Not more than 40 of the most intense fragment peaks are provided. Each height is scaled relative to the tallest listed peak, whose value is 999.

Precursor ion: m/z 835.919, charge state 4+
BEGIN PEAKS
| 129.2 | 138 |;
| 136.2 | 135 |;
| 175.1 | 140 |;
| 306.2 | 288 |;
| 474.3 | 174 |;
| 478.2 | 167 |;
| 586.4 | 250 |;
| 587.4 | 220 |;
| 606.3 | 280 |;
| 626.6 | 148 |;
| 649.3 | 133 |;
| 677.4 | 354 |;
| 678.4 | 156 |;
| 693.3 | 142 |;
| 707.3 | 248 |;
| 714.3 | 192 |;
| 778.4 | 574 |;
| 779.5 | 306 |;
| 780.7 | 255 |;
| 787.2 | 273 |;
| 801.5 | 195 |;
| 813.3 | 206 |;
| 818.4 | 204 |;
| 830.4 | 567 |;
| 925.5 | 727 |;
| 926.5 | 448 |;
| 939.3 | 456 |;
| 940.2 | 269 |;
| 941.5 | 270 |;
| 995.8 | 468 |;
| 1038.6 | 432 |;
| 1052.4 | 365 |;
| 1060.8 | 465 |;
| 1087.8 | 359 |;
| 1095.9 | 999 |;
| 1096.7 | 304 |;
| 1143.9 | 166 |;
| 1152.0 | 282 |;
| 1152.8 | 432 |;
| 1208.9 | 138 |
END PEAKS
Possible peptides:
* LM(ox)NVIEKERVPYTDDGLEAIIFTAQGDMR	99%
PTMs: oxidation on M2
Matched intensity: 56%
Backbone bonds with an ion: 13 of 28
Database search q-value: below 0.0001
From protein: Replication factor C subunit 2 (RFC2, P35250)
Protein positions: 202-230
Species: Homo sapiens
Measured neutral mass: 3339.647 Da
Assignments: 1095.9: b19++, 925.5: y8, 778.4: y7, 995.8: b17++, 939.3: b16++, 926.5: y8 iso1, 1038.6: y9, 677.4: y6, 779.5: y7 iso1, 306.2: y2, 1152.0: b20++, 606.3: y5, 707.3: b18+++, 474.3: b4, 478.2: y4, 678.4: y6 iso1, 626.6: b16+++, 175.1: y1, 1208.9: b21++, 136.2: imm Y

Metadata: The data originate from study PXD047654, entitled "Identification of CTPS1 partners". In terms of species, the sample is from Homo sapiens. Experimental condition: strain: HEK293T; material: cells; extract: GFP-Trap immunoprecipitate, on-bead tryptic digest. The digestion used trypsin. Spectra from Orbitrap Fusion, fragmentation method HCD. Expect fragment mass errors of up to 0.5 m/z.